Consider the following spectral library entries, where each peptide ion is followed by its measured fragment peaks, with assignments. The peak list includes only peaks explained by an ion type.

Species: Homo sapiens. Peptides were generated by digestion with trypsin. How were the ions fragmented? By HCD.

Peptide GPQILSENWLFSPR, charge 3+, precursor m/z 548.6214
BEGIN PEAKS
120.081(10) imm F
127.087(3) a2
155.082(3) b2
158.093(3) y1-NH3
159.092(38) imm W
175.119(11) y1
189.087(2) SE-CO internal
199.072(1) SE-H2O internal
217.082(5) SE internal
226.119(8) PQ internal
233.165(3) LF-CO internal
255.145(20) a3
261.159(1) LF internal
272.172(14) y2
273.135(2) NW-CO internal
283.142(8) b3
301.130(2) NW internal
331.126(2) SEN internal
339.203(2) PQI internal
341.191(1) y3-H2O
342.177(3) y3-NH3
359.204(22) y3
368.229(6) a4
379.199(1) b4-NH3
396.225(7) b4
481.313(5) a5
488.262(11) y4-H2O
492.282(3) b5-NH3
506.272(100) y4
509.311(5) b5
517.208(1) SENW internal
601.344(1) y5-H2O
619.356(37) y5
805.433(3) y6
839.421(1) b8
919.478(2) y7
1008.486(2) b9-NH3
1025.504(1) b9
END PEAKS
How sure: almost certain, 99%

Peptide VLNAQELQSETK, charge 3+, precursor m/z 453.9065
BEGIN PEAKS
129.102(24) y1-H2O
130.086(8) y1-NH3
147.112(25) y1
158.092(10) NA-CO internal
185.164(69) a2
186.087(21) NA internal
200.103(7) AQ internal
213.159(36) b2
228.133(10) LN internal
248.160(73) y2
258.107(6) QE internal
299.170(7) LNA internal
314.145(18) NAQ internal
327.200(32) b3
359.191(9) y3-H2O
377.202(8) y3
398.238(28) b4
443.189(6) NAQE internal
464.234(100) y4
472.736(5) y8-H2O++
473.233(9) y8-NH3++
509.272(7) b5-NH3
526.296(17) b5
574.280(32) y10++
575.266(95) y5-NH3
592.291(93) y5
638.314(34) b6-NH3
655.341(38) b6
705.373(34) y6
834.411(30) y7
945.444(7) y8-NH3
END PEAKS
How sure: almost certain, 99%

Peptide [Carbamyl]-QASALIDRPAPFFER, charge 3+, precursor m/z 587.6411
BEGIN PEAKS
101.071(16) imm Q
120.081(45) imm F
144.077(27) a1
172.072(45) b1
175.119(34) y1
226.082(12) b2-NH3
243.109(15) b2
313.114(14) b3-NH3
383.167(5) b4-H2O
510.275(40) y8++
567.788(17) y9++
624.330(56) y10++
680.872(71) y11++
695.353(13) y5
716.391(60) y12++
759.906(68) y13++
786.418(5) y14-H2O++
795.425(100) y14++
863.441(26) y7
1117.551(7) y9-NH3
END PEAKS
How sure: almost certain, 99%